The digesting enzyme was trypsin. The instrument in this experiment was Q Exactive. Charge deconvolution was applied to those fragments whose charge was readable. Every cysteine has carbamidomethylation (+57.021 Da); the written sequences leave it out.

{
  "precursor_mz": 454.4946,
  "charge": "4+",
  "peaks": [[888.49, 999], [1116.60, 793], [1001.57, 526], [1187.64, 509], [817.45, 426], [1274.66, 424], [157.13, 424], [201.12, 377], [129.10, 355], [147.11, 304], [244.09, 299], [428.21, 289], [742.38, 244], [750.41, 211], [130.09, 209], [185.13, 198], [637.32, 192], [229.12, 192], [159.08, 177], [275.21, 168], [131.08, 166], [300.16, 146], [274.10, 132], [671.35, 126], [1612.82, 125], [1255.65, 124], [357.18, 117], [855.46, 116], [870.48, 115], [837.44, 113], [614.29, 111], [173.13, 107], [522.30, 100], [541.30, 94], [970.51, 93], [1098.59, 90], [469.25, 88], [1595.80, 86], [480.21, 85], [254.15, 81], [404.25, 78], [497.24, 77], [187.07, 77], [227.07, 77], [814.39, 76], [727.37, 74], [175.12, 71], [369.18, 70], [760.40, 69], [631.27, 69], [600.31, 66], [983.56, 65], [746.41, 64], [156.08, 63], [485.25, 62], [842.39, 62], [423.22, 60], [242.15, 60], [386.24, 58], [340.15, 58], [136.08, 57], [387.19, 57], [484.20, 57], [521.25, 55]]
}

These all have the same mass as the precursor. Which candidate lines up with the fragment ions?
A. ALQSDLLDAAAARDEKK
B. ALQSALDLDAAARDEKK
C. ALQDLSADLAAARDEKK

(C)
Matches among the b and y ions: 8 for A, 8 for B and 14 for C.

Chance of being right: 0.99
Marked peaks: 129.10 = y1-H2O; 130.09 = y1-NH3; 131.08 = int. SA-CO; 147.11 = y1; 157.13 = a2; 159.08 = int. SA; 173.13 = int. LS-CO; 185.13 = b2; 187.07 = int. AD; 201.12 = int. LS; 229.12 = int. DL; 242.15 = int. LQ; 244.09 = int. QD; 274.10 = int. SAD; 275.21 = y2; 300.16 = int. ADL; 357.18 = int. LQD; 386.24 = y3-H2O; 387.19 = int. DLSA; 404.25 = y3; 428.21 = b4; 541.30 = b5; 746.41 = y6; 814.39 = b8; 817.45 = y7; 870.48 = y8-H2O; 888.49 = y8; 983.56 = y9-H2O; 1001.57 = y9; 1098.59 = y10-H2O; 1116.60 = y10; 1187.64 = y11; 1274.66 = y12; 1612.82 = y15-H2O